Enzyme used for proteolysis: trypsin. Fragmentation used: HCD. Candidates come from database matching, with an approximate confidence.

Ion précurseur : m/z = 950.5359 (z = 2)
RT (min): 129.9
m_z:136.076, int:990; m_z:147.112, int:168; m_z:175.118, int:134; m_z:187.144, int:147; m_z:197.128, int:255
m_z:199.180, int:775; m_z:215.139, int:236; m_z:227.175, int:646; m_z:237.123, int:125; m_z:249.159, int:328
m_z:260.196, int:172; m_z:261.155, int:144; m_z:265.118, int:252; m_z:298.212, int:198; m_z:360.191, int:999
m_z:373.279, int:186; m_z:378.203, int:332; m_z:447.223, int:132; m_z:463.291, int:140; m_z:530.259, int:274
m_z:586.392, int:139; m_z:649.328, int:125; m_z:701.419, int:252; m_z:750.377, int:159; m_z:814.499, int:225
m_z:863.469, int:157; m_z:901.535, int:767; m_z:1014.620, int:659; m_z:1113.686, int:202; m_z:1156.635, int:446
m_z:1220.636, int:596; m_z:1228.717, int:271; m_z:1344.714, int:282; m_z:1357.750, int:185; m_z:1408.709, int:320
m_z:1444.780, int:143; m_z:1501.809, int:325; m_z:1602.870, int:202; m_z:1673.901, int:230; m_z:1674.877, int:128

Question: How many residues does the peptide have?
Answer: Residues: 18.

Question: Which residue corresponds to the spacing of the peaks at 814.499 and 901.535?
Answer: The gap comes to 87.036. The residue that fits is serine (S), residue mass 87.032.

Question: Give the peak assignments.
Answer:
* 147.112 = y1
* 199.180 = a2
* 227.175 = b2
* 260.196 = y2
* 298.212 = b3
* 373.279 = y3
* 586.392 = y5
* 701.419 = y6
* 814.499 = y7
* 901.535 = y8
* 1014.620 = y9
* 1113.686 = y10
* 1228.717 = y11
* 1357.750 = y12
* 1444.780 = y13
* 1501.809 = y14
* 1602.870 = y15
* 1673.901 = y16

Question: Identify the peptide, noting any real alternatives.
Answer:
1) LIATGSEDVLSIDNVILK, probability 0.99

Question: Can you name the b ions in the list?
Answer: b2 and b3.